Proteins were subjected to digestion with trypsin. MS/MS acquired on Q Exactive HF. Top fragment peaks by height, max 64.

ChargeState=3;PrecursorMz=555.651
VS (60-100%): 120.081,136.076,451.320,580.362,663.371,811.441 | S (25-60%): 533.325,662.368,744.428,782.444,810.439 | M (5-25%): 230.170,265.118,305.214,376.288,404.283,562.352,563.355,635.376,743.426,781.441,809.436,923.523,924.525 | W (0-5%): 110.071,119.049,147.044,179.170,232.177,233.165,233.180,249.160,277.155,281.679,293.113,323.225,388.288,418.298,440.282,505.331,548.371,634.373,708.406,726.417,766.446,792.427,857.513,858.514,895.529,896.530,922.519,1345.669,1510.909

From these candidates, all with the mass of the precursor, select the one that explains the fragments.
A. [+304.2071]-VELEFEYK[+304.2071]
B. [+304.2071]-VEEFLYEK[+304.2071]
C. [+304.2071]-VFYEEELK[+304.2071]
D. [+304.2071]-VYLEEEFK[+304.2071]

Answer: B ([+304.2071]-VEEFLYEK[+304.2071]). Matched b and y ions: 5 for A, 8 for B, 2 for C and 2 for D.

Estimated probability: 0.99
Peaks accounted for: 136.076 = Y immonium, 580.362 = y2, 120.081 = F immonium, 451.320 = y1, 662.368 = b3, 533.325 = b2, 404.283 = b1, 809.436 = b4, 265.118 = internal-YE-28, 743.426 = y3, 305.214 = whole tag, 376.288 = a1, 781.441 = a4, 562.352 = y2-18, 293.113 = internal-YE, 634.373 = a3, 249.160 = internal-LY-28, 922.519 = b5, 505.331 = a2, 281.679 = y2-18^2, 277.155 = internal-LY